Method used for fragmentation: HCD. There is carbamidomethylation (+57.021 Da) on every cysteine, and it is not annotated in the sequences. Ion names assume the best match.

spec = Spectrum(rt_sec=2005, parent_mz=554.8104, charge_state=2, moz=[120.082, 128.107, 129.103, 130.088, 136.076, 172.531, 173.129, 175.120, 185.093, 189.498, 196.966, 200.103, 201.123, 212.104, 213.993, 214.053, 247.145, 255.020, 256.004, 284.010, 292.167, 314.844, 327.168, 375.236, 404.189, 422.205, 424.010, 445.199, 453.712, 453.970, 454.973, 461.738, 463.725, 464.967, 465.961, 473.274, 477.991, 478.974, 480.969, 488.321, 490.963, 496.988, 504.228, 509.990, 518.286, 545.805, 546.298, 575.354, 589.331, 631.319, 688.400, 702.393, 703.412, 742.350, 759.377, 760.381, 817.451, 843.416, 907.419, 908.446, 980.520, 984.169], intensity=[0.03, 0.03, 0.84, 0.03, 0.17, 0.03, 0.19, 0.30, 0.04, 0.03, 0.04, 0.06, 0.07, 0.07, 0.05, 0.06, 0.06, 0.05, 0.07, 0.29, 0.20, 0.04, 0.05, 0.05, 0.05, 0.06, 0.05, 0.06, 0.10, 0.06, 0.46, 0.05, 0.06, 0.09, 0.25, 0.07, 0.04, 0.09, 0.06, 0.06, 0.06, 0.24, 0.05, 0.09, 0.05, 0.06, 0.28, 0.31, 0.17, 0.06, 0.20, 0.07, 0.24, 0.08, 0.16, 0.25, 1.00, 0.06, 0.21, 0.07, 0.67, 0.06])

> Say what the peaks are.
* 136.076 = imm(Y)
* 175.120 = y(1)
* 292.167 = b(2)
* 375.236 = y(3)
* 488.321 = y(4)
* 545.805 = precursor-18^2+
* 546.298 = precursor-17^2+
* 575.354 = y(5)
* 703.412 = y(6)
* 817.451 = y(7)
* 980.520 = y(8)

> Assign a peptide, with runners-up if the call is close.
KYNQSISLR
Assignment confidence: almost certain

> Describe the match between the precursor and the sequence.
Since the calculated m/z is 554.8091, the error works out to +2.3 ppm.

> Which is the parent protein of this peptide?
Solute carrier family 53 member 1 (XPR1, Q9UBH6), residues 662 to 670.

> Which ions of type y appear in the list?
y1, y3, y4, y5, y6, y7 and y8.

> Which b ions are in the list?
b2.